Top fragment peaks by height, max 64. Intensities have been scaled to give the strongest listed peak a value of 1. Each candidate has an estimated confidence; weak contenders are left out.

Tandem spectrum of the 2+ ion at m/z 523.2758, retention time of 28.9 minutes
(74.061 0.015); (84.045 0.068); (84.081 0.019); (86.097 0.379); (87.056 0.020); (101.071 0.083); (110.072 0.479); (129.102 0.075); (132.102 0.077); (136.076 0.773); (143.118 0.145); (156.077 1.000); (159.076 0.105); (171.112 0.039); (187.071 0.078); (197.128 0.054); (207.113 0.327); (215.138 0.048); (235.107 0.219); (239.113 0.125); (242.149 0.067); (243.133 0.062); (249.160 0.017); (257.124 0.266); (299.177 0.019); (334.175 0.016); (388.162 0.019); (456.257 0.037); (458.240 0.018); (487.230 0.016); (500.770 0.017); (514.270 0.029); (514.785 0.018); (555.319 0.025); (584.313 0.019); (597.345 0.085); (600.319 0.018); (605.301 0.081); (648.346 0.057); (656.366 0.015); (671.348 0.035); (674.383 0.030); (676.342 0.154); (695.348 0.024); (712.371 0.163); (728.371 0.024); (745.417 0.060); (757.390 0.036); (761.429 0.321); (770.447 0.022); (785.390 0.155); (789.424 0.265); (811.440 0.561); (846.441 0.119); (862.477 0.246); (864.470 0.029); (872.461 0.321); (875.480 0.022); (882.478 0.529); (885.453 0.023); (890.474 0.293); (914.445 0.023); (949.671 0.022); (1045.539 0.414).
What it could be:
1. YAVDRAITH (very strong)
Formula: C46H72N14O14
Intensity explained: 84%
Backbone bonds with an ion: 8 of 8
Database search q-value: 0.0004
Source protein: Heterogeneous nuclear ribonucleoprotein L (HNRNPL, P14866)
Taxon: Homo sapiens
Fragment matches: imm(T) = 74.06, imm(L/I) = 86.10, imm(H) = 110.07, imm(Y) = 136.08, internal-AV-28 = 143.12, y1 = 156.08, internal-AV = 171.11, internal-IT-18 = 197.13, a2 = 207.11, internal-IT = 215.14, b2 = 235.11, y2-18 = 239.11, y2 = 257.12, y5^2 = 299.18, b3 = 334.18, internal-DRAI = 456.26, parent-18^2 = 514.27, y5 = 597.35, b5 = 605.30, a6 = 648.35, b6 = 676.34, y6-17 = 695.35, y6 = 712.37, a7 = 761.43, b7 = 789.42, y7 = 811.44, a8 = 862.48, y8-18 = 864.47, b8-18 = 872.46, y8 = 882.48, b8 = 890.47, parent = 1045.54

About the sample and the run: The biological material was derived from Homo sapiens. Tumor homogenized in CHAPS lysis buffer; MHC class I peptides immunoprecipitated with W6/32 antibody beads, dried; nano-LC C18 56-min gradient on Q Exactive HF, data-dependent top-20 MS/MS. The sample: material: ovarian tumor tissue; clinical group: high-grade serous ovarian carcinoma; extract: MHC class I immunoprecipitated peptides (W6/32). Undigested sample; no protease applied. Acquired on Q Exactive HF.